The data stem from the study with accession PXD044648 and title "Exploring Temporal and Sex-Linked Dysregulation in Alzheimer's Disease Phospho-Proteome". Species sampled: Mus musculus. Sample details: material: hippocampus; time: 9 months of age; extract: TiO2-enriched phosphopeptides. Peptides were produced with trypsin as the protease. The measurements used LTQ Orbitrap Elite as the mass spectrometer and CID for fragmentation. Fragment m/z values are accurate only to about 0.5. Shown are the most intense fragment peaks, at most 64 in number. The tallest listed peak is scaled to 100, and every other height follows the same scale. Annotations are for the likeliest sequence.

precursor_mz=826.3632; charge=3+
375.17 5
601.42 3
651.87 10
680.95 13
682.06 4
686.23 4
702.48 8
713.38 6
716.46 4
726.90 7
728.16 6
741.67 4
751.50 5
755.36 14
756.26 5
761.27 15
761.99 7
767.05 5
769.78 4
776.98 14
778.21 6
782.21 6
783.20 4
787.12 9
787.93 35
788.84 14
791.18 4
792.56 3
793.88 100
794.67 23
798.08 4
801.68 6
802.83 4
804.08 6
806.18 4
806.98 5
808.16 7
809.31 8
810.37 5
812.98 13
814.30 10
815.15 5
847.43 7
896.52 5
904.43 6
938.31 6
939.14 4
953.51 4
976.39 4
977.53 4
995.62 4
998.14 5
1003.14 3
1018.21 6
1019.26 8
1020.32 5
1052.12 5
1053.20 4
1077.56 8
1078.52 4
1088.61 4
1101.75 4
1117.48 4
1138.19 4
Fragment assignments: y_3 at 375.17 | y_5 at 601.42 | b_12-H3PO4++ at 651.87 | y_12++ at 680.95 | b_6 at 686.23 | b_13-H3PO4++ at 702.48 | y_6 at 716.46 | b_7-H3PO4 or y_13-H2O++ at 755.36 | b_14-H3PO4++ at 767.05 | p-H3PO4+++ at 793.88 | y_14++ at 812.98 | y_15++ at 896.52 | y_16++ at 953.51 | y_8 at 976.39 | b_18-H3PO4++ at 1003.14 | y_9 at 1077.56 | y_9 iso1 at 1078.52
Match: SRQSLNS(ph)PS(ph)PGETEMDLLVTR
Confidence in the match: 0.98
Close rivals: nothing close
Modifications: phosphorylation on S7 and phosphorylation on S9 | Precursor error: -1.2 ppm | Bonds covered: 9 of 20 | Observed mass: 2476.068 Da | Order taken from the database: S1-L5, P8-S9, P10-E12, E14-M15, V19-R21